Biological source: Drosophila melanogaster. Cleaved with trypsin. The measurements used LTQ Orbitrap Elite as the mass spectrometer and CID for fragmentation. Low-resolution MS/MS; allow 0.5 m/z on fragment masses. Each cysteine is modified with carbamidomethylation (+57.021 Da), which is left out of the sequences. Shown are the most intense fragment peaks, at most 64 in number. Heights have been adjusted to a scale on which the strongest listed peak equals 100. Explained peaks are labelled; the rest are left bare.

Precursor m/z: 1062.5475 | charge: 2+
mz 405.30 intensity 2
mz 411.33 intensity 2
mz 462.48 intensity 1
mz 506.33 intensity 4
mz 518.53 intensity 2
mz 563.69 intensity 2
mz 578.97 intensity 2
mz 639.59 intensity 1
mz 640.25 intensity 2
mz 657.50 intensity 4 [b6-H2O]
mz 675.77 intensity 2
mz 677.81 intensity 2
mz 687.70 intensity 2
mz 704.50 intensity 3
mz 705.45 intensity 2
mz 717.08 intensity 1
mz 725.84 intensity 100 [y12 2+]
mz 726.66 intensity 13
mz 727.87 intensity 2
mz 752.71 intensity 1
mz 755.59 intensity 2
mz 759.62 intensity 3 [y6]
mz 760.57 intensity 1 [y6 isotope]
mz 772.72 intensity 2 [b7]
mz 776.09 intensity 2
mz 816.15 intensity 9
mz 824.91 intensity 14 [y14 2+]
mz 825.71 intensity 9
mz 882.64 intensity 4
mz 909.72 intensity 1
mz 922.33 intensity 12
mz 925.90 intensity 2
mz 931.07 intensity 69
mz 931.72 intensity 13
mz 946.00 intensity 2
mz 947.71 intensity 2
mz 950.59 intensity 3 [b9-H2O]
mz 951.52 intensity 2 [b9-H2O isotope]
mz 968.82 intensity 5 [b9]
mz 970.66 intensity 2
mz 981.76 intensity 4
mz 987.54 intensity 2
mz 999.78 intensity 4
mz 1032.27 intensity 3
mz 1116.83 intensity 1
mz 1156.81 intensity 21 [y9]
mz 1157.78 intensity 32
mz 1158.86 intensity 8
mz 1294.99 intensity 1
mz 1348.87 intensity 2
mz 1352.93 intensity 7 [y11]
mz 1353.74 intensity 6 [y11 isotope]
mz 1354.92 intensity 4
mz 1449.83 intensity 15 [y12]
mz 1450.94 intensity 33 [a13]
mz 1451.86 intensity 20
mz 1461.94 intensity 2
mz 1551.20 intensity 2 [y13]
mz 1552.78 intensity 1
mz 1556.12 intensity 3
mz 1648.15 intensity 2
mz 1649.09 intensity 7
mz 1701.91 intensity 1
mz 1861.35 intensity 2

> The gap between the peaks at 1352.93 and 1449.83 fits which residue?
Gap of 96.90 observed, consistent with residue mass 97.05 for proline (P).

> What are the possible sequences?
YTPDPTPPVPNWLQLVMR - 99%

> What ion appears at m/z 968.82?
What appears at m/z 968.82 is b9, namely the first 9 residues (YTPDPTPPV), charge 1+.